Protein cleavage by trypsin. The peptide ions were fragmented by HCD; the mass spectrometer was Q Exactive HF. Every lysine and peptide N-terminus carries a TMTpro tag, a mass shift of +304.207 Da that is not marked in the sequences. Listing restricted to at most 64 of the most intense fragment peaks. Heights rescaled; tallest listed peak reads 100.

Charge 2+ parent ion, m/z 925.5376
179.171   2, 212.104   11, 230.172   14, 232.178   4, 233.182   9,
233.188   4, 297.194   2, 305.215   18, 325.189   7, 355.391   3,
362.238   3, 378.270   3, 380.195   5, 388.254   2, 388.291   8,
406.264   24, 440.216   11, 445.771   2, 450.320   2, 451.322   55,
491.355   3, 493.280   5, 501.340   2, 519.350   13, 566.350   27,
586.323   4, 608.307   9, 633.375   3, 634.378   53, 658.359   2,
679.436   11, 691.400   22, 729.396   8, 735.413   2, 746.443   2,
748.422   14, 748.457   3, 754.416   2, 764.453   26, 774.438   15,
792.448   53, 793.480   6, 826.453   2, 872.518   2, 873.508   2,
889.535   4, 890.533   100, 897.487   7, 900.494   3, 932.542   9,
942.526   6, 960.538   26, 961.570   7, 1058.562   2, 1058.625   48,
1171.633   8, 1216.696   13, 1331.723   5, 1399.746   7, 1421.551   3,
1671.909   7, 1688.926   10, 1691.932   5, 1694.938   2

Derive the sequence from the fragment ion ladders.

The precursor, m/z 925.5376 with charge state 2+, has neutral mass 1849.061 Da.

Take water plus a proton (19.018) as the start and read the y series from the C-terminus:
y1 451.322: +432.304 = K(+304.21)
y2 566.350: +115.028 = D
y3 679.436: +113.086 = L/I
y4 793.480: +114.044 = N
y5 890.533: +97.053 = P
y6 961.570: +71.037 = A
y7 1058.625: +97.055 = P
y9 1216.696: +158.071 = a gap that could be A + S, or G + T
y10 1331.723: +115.027 = D
Last y ion to whole peptide (MH+): 518.34 = a gap that could be L/I + T, after taking off the terminal +304.21

b ions: N-terminus first, starting mass one proton (1.007):
b1 406.264: +405.257 = T with the terminal +304.21
b2 519.350: +113.086 = L/I
b3 634.378: +115.028 = D
b4 691.400: +57.022 = G
b5 792.448: +101.048 = T
b7 960.538: +168.090 = a gap that could be A + P
b9 1171.633: +211.095 = a gap that could be N + P
b11 1399.746: +228.113 = a gap that could be D + L/I, or E + V, or M + P
Remainder from the last b ion to MH+ minus water: 432.31 = K(+304.21)

Assigned peptide TLDGTPAPNIDK, theoretical mass 1849.044 Da. The mass differences alone cannot distinguish L from I.

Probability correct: 99%
Peak identities:
y1	451.32
y2	566.35
y3	679.44
y4	793.48
y5	890.53
y6	961.57
y7	1058.63
y9	1216.70
y10	1331.72
b1	406.26
b2	519.35
b3	634.38
b4	691.40
b5	792.45
b7	960.54
b9	1171.63
b11	1399.75
y5-H2O	872.52
y5-NH3	873.51
b2-H2O	501.34
b5-H2O	774.44
b7-H2O	942.53
a1	378.27
a2	491.36
a5	764.45
a7	932.54
internal PN	212.10
internal PNI	325.19
internal PAPN	380.20
internal PNID	440.22
internal PAPNI	493.28
internal PAPNID	608.31
whole tag	305.22